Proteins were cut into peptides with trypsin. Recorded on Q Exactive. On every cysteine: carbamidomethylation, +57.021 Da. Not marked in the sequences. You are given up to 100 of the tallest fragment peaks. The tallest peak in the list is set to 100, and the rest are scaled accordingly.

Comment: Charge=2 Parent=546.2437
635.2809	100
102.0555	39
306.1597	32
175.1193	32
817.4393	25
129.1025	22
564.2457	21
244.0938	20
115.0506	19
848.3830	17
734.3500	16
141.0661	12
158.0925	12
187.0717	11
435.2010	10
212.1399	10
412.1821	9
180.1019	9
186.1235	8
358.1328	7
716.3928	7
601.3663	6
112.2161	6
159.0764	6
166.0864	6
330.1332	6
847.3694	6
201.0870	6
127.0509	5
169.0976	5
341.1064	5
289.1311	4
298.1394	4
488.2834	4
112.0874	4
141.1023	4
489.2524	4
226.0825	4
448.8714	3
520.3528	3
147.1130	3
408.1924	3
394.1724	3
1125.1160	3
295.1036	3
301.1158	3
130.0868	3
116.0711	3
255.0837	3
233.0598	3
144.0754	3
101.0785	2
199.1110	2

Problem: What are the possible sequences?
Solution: GGENVAEEMR
Reliability: 99%

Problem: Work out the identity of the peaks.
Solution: 102.0555 imm E, 112.0874 imm R-NH3, 115.0506 b2+, 158.0925 y1-NH3+, 159.0764 internal GE-CO, 175.1193 y1+, 187.0717 internal GE, 201.0870 internal AE, 226.0825 b3-H2O+, 244.0938 b3+, 289.1311 y2-NH3+, 301.1158 internal GEN, 306.1597 y2+, 341.1064 b4-NH3+, 358.1328 b4+, 435.2010 y3+, 564.2457 y4+, 635.2809 y5+, 734.3500 y6+, 848.3830 y7+

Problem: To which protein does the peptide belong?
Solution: Methyl-accepting chemotaxis protein (TPE_1979, S6A117, Treponema pedis), residues 635 to 644.

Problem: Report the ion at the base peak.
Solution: m/z 635.2809: y5+, the last 5 residues (AEEMR), charge 1+.